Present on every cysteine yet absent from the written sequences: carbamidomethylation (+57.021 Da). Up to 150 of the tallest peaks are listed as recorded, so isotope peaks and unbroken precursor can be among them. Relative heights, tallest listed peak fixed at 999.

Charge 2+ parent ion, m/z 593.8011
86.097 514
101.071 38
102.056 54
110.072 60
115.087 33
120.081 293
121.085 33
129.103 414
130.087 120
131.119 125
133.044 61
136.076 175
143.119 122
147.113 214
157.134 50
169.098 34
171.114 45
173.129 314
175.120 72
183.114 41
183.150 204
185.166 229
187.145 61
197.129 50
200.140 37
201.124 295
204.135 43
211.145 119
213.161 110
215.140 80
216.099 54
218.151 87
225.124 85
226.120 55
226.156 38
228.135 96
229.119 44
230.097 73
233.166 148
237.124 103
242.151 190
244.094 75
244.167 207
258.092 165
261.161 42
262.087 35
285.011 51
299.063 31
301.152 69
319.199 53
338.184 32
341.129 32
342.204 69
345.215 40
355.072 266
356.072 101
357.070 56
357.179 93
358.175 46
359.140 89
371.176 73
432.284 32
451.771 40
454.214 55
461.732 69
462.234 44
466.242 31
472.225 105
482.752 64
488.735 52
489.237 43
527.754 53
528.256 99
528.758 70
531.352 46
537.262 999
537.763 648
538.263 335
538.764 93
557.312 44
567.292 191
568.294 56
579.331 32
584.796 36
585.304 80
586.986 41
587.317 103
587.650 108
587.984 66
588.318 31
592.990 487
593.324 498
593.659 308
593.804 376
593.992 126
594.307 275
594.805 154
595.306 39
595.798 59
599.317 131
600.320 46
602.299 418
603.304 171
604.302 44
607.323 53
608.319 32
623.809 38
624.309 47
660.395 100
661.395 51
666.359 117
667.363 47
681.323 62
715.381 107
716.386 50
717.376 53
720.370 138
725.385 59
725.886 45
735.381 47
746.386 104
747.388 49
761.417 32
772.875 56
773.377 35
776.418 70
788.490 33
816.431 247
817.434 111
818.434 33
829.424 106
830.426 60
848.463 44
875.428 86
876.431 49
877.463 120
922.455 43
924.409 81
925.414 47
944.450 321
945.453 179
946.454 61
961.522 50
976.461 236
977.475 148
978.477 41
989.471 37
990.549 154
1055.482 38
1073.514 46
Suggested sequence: LPCTLPCTPK
Confidence in the match: high
Mods: only the fixed ones
Formula: C51H87N13O15S2
Calculated mass: 1185.5886 Da
Precursor error: -0.8 ppm
Bond coverage: 8 of 9
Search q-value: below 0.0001
Order not fixed by the main ion series: P6-C7
Identified fragments:
147.113,y1
244.167,y2
345.215,y3
602.299,y5
715.381,y6
816.431,y7
976.461,y8
488.735,y8²⁺
1073.514,y9
537.262,y9²⁺
211.145,b2
371.176,b3
472.225,b4
585.304,b5
129.103,y1-H2O
130.087,y1-NH3
226.156,y2-H2O
528.256,y9-H2O²⁺
454.214,b4-H2O
183.150,a2
557.312,a5
584.796,parent-H2O²⁺
593.804,parent²⁺
341.129,internal PCT-H2O
359.140,internal PCT
86.097,imm. L/I
133.044,imm. C(cam)
489.237,y8²⁺ iso1
528.758,y9-H2O²⁺ iso1
537.763,y9²⁺ iso1
538.263,y9²⁺ iso2
538.764,y9²⁺ iso3
594.307,parent²⁺ iso1
594.805,parent²⁺ iso2
595.306,parent²⁺ iso3
603.304,y5 iso1
604.302,y5 iso2
716.386,y6 iso1
817.434,y7 iso1
818.434,y7 iso2

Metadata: Sample conditions: organism: mouse cecal microbiota; treatment: 100% U-13C glucose labelling; medium: deoxygenated M9 medium with 0.3 g/L sodium thioglycolate; setting: anaerobic incubation. enzyme=trypsin. How were the spectra acquired? On Orbitrap Fusion Lumos, using HCD.